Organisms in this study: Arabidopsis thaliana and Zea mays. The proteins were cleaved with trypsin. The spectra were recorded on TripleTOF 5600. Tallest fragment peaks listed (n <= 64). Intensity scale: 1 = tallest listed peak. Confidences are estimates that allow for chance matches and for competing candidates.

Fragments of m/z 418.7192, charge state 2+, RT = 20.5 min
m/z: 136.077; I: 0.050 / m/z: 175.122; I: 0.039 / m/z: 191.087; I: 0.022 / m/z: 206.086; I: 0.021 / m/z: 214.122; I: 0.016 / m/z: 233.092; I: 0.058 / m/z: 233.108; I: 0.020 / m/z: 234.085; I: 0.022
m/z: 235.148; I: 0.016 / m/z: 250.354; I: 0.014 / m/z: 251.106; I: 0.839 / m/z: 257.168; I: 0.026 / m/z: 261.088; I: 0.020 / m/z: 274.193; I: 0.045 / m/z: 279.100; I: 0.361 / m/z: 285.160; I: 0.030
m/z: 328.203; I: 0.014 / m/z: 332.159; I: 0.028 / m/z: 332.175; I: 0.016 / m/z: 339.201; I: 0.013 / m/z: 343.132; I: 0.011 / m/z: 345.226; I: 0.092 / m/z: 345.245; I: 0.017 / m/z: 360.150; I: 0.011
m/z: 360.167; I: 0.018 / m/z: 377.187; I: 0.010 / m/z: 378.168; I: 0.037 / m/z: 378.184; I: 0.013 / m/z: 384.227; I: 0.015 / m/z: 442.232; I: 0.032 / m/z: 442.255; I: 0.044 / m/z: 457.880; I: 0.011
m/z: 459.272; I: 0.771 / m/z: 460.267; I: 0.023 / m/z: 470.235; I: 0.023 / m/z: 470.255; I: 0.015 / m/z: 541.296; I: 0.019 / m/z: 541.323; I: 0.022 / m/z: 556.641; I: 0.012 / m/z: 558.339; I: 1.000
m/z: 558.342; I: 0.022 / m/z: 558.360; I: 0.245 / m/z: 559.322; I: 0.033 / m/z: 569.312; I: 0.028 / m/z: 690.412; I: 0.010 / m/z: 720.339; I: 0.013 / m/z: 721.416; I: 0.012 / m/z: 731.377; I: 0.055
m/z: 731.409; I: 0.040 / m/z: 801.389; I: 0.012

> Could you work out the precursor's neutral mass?
Computed: 835.424 Da. Method: (m/z − 1.00728) × 2.

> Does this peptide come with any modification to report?
No.

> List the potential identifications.
DYVNAVR
Probability correct: 0.99
Lower-ranked matches: none in contention

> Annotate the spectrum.
136.077,immonium Y
175.122,y_1
214.122,internal VN
251.106,a_2
257.168,y_2-NH3
261.088,b_2-H2O
274.193,y_2
279.100,b_2
285.160,internal VNA
328.203,y_3-NH3
345.226,y_3
360.150,b_3-H2O
377.187,internal YVN
378.168,b_3
384.227,internal VNAV
442.255,y_4-NH3
459.272,y_4
541.323,y_5-NH3
558.339,y_5
721.416,y_6